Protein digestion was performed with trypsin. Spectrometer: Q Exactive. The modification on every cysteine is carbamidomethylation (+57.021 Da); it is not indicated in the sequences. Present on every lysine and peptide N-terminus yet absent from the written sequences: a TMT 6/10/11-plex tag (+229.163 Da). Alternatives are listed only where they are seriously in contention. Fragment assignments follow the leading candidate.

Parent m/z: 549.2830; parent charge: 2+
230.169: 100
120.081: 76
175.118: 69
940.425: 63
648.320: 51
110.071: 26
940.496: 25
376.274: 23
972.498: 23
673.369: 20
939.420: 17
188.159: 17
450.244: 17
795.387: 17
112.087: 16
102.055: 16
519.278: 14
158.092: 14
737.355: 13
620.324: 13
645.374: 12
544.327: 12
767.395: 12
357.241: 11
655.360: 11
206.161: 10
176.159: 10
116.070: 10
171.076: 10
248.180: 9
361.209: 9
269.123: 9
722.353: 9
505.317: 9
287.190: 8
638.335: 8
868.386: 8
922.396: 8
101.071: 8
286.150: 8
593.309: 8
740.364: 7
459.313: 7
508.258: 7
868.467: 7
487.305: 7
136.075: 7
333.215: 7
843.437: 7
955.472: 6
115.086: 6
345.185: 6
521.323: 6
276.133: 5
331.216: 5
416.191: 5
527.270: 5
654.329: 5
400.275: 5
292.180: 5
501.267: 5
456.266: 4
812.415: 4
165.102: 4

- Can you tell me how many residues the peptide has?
  The peptide has 7 residues.

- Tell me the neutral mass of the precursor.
  The neutral mass is 1096.551 Da, from (m/z − 1.00728) × 2.

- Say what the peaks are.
  - y_1 +R, 175.118
- y_3 +FQ, 450.244
- y_6 +GTE, 737.355
- b_1 +M, 361.209
- b_3 +GT, 519.278
- b_4 +E, 648.320
- b_5 +F, 795.387
- y_1-NH3, 158.092
- y_2-NH3, 286.150
- b_3-H2O, 501.267
- a_1, 333.215
- a_4, 620.324
- a_5, 767.395
- Q immonium, 101.071
- E immonium, 102.055
- R-NH3 immonium, 112.087
- F immonium, 120.081
- whole tag, 230.169

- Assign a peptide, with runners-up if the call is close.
  MGTEFQR
Probability: 0.95
Close rivals: none close

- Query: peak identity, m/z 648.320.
  That's b_4 at m/z 648.320, in other words the first 4 residues (MGTE), charge 1+.

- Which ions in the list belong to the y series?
  y1, y3 and y6.

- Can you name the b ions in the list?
  b1, b3, b4 and b5.

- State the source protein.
  Cadherin 1 (A0A4Y6A8A5), residues 3917 to 3923; number of other genes with the same peptide: 1.